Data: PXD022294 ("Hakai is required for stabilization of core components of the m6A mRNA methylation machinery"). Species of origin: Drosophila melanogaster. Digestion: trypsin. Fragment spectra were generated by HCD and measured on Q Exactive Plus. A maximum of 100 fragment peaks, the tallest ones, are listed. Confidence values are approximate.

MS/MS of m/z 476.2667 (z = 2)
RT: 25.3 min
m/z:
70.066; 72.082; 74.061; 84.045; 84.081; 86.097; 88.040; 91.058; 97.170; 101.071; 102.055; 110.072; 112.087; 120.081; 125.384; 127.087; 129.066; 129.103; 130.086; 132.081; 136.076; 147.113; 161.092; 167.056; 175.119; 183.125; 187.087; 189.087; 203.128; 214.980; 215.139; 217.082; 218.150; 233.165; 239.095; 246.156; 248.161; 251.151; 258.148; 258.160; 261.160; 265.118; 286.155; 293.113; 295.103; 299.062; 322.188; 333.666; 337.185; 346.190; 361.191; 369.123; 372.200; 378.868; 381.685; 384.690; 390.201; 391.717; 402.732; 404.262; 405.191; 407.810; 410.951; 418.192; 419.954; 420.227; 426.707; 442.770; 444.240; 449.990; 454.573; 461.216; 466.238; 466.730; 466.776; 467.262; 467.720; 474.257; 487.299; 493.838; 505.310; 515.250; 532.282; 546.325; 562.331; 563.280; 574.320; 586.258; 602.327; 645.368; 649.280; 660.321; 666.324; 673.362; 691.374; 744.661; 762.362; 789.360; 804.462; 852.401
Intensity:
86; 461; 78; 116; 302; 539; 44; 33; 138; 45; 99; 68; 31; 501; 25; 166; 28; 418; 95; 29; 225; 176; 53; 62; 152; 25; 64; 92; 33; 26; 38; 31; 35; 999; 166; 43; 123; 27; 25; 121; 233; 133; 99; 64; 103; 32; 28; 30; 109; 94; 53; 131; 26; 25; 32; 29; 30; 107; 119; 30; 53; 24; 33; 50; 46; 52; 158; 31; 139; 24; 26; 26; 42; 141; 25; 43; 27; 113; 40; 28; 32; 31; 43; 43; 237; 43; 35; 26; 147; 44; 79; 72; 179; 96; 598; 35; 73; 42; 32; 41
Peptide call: FIEGTTRK
Estimated confidence: 0.99
Chemical formula: C42H70N12O13 | Calculated monoisotopic mass: 950.5185 Da | Explained intensity: 49% | Bonds covered: 6 of 7 | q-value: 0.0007
Fragment ions:
  147.113 y1
  404.262 y3
  505.310 y4
  562.331 y5
  691.374 y6
  346.190 y6^2
  804.462 y7
  402.732 y7^2
  261.160 b2
  390.201 b3
  129.103 y1-H2O
  130.086 y1-NH3
  487.299 y4-H2O
  673.362 y6-H2O
  337.185 y6-H2O^2
  233.165 a2
  467.262 p-H2O^2
  74.061 T immonium
  84.045 E-H2O immonium
  84.081 K-NH3 immonium
  86.097 L/I immonium
  102.055 E immonium
  112.087 R-NH3 immonium
  120.081 F immonium